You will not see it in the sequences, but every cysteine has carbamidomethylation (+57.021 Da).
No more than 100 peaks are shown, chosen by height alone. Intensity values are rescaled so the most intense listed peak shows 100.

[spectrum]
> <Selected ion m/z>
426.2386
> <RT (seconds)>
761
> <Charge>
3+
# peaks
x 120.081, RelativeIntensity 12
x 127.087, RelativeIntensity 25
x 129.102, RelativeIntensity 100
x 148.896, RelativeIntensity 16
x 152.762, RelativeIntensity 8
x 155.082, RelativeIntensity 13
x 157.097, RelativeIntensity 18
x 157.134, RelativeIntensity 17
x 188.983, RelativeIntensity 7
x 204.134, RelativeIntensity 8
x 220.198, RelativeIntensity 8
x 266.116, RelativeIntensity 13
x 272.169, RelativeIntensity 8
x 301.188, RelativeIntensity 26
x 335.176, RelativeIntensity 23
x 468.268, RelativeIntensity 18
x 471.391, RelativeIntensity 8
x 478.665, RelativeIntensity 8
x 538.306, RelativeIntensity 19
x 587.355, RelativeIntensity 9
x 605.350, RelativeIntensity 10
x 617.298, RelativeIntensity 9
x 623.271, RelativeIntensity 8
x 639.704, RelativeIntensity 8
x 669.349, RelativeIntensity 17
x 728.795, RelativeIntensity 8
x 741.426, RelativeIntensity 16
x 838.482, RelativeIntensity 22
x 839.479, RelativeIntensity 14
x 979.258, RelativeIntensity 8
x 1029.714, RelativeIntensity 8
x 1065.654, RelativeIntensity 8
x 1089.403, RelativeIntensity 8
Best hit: GVQGPPGPTGKPGK [99%]
Mods: none; Theoretical neutral mass: 1275.6935 Da; Precursor error: +0.3 ppm; Share of listed intensity explained: 53%; Bonds covered: 7 of 13; Protein match: Collagen alpha-1(XI) chain (COL11A1, P12107); Organism: Homo sapiens
Assigned peaks: 127.087 -> internal-GP-CO, 129.102 -> a2, 155.082 -> internal-GP, 157.097 -> b2, 204.134 -> y2, 301.188 -> y3, 468.268 -> y10 2+, 587.355 -> y6, 741.426 -> y8, 838.482 -> y9, 839.479 -> y9 isotope

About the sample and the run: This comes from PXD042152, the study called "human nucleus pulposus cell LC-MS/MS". The specimen is from Homo sapiens. Experimental condition: material: nucleus pulposus cells; treatment: antibody immunoprecipitation; extract: co-immunoprecipitate, SDS-PAGE in-gel digest. Proteins were subjected to digestion with trypsin. Spectra were acquired by HCD fragmentation; the instrument was Q Exactive.